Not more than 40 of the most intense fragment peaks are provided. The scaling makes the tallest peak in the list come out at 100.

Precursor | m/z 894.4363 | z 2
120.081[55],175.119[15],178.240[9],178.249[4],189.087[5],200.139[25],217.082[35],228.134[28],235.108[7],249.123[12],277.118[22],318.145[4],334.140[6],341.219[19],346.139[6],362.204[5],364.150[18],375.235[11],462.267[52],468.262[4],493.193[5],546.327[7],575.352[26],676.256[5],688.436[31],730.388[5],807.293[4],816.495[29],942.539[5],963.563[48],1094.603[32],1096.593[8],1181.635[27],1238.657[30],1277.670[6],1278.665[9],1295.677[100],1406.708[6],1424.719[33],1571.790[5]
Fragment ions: y1 (175.119), y3 (375.235), y4 (462.267), y5 (575.352), y6 (688.436), y7 (816.495), y8 (963.563), y9 (1094.603), y10 (1181.635), y11 (1238.657), y12 (1295.677), y13 (1424.719), y14 (1571.790), b2 (217.082), b3 (364.150), b4 (493.193), y12-H2O (1277.670), y13-H2O (1406.708), b3-H2O (346.139), b7-H2O (676.256), b8-H2O (807.293), a2 (189.087), FE-CO internal (249.123), FE internal (277.118), FEG internal (334.140), immonium F (120.081), y12-H2O M+1 (1278.665)
Sequence: TDFEGGSMFQLISSLR (confident, 99%)
Molecular formula: C78H122N20O26S; Explained intensity: 83%; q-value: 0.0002; Observed mass: 1786.858 Da; Residues whose order the peaks leave open: T1-D2, S14-L15

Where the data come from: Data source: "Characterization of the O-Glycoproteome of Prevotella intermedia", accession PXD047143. Biological source: Prevotella intermedia ATCC 25611 = DSM 20706. The sample: strain: ATCC 25611. The peptides result from digestion with trypsin. Spectra were acquired by HCD fragmentation; the instrument was Orbitrap Fusion Lumos.